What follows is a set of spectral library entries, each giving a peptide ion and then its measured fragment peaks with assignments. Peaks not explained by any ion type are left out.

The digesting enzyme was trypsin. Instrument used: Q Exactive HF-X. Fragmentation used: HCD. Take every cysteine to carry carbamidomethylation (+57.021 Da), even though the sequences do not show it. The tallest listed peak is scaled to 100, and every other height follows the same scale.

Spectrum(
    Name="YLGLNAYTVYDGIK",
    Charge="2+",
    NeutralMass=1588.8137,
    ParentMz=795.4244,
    m_z=np.array([129.10, 130.09, 136.08, 147.11, 228.14, 249.16, 277.16, 285.16, 317.22, 334.18, 349.15, 356.20, 432.25, 544.28, 595.32, 615.32, 632.35, 694.39, 958.50, 1029.54, 1126.55, 1143.58, 1256.67, 1296.66, 1313.69]),
    ab=np.array([5, 4, 93, 10, 6, 100, 42, 9, 23, 66, 5, 8, 11, 9, 25, 5, 4, 13, 40, 27, 5, 42, 6, 4, 44]),
    ann=["y1-H2O", "y1-NH3", "immonium Y", "y1", "int. LN", "a2", "b2", "int. GLN", "y3", "b3", "int. NAY", "int. GLNA", "y4", "b5-NH3", "y5", "b6-NH3", "b6", "y6", "y8", "y9", "y10-NH3", "y10", "y11", "y12-NH3", "y12"]
)
P(correct): 0.99